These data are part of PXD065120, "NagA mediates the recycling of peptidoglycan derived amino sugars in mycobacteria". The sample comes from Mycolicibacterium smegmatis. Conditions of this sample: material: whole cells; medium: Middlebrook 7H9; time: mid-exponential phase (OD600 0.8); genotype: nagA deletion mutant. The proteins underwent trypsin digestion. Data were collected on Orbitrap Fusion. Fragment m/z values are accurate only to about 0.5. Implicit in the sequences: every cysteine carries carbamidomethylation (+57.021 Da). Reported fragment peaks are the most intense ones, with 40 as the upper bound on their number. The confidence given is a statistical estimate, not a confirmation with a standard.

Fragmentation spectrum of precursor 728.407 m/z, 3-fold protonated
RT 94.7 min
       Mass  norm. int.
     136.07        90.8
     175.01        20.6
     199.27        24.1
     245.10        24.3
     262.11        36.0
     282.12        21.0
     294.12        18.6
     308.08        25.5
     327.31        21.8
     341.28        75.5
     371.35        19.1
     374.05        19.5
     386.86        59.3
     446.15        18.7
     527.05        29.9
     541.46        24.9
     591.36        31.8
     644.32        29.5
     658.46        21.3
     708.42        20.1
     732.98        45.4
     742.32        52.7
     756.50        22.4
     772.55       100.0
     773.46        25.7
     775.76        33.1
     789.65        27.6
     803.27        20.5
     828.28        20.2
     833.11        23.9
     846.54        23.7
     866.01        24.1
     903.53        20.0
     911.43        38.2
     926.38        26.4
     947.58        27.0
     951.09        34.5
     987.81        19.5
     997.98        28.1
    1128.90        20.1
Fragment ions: immonium Y = 136.07; y1 = 175.01; y3-H2O = 341.28; y7^2+ = 386.86; y4 or b9^2+ = 446.15; b6 = 591.36; y6-NH3 = 658.46; y7 = 772.55; y7 13C = 773.46; b8 = 789.65
Likeliest peptide: LGLPPLPTTTIGSYPQTSAIR (0.90)
Formula: C99H163N25O30
Calculated monoisotopic mass: 2182.1998 Da
Share of listed intensity explained: 37%
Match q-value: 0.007
From protein: 5-methyltetrahydropteroyltriglutamate--homocysteine methyltransferase (metE, A0R6Q9)
Location: 438-458
Residues the ladder does not order: L1-L6, P7-T8, T9-Y14, P15-I20